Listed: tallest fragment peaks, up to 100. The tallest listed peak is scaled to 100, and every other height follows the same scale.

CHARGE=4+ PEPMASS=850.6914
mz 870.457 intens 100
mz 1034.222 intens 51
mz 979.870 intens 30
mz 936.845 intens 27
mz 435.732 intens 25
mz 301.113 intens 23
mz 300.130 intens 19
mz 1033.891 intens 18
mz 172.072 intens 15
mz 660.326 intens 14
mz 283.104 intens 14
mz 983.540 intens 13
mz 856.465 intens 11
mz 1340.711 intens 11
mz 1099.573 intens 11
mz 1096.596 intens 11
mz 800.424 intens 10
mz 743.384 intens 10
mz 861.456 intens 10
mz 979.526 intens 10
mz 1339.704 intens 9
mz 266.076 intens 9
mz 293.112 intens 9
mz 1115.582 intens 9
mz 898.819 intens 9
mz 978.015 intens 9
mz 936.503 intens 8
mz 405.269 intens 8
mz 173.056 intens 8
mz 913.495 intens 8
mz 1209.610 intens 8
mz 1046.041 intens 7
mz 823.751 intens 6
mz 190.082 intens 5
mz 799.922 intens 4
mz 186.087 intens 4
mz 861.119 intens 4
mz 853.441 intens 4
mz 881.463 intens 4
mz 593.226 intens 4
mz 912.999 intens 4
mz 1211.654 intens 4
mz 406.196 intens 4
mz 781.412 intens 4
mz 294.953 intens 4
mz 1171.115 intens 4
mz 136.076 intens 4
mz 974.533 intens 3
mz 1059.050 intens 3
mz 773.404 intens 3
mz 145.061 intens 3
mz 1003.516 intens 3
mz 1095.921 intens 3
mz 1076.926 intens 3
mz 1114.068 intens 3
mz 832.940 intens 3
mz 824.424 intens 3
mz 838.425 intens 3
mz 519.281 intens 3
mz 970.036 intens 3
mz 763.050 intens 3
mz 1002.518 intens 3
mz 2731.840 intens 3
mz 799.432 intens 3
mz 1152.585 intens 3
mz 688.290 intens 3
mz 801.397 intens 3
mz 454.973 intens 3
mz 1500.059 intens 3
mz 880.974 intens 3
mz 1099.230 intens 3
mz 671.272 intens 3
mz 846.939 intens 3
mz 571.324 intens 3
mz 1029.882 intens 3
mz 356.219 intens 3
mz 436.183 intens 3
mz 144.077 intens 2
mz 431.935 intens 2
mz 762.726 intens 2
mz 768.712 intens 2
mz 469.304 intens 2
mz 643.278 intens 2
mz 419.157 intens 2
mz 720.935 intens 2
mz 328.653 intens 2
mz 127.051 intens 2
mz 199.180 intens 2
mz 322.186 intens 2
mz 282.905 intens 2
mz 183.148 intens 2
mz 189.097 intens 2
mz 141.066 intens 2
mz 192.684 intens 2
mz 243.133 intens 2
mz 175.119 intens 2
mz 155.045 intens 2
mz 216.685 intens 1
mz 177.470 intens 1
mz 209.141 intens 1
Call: N[+0.9840]GQYELIIQLHEKEQHVQDIIPINSHFR 65%; alternatively NGQYELIIQLHEKEQ[+0.9840]HVQDIIPINSHFR 15%; alternatively NGQYELIIQLHEKEQHVQ[+0.9840]DIIPINSHFR 10%; alternatively NGQ[+0.9840]YELIIQLHEKEQHVQDIIPINSHFR 5%
The fragments leave the site open.
Protein match: Inositol polyphosphate 5-phosphatase OCRL (OCRL, Q01968) | Protein's organism: Homo sapiens
Fragment assignments (best match): 870.457 (y7), 1034.222 (y25^3+ M+1), 936.845 (y23^3+ M+1), 435.732 (y7^2+), 301.113 (b3), 1033.891 (y25^3+), 660.326 (y5), 283.104 (b3-H2O), 983.540 (y8), 1340.711 (y11 M+1), 861.456 (y21^3+ M+1), 979.526 (y24^3+), 1339.704 (y11), 293.112 (YE internal), 898.819 (y22^3+), 936.503 (y23^3+), 173.056 (b2), 186.087 (GQ internal), 861.119 (y21^3+), 853.441 (y7-NH3), 593.226 (b5), 1211.654 (y10), 406.196 (YEL internal), 136.076 (Imm-Y), 773.404 (y6), 145.061 (a2), 1114.068 (y18^2+), 519.281 (YELI internal), 688.290 (b6-H2O), 356.219 (ELI internal), 768.712 (b19^3+), 469.304 (ELII internal), 322.186 (y2), 243.133 (EL internal), 175.119 (y1), 155.045 (b2-H2O)

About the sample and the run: Sample from Homo sapiens. The protein sample was treated with trypsin for digestion. Frag. method: HCD.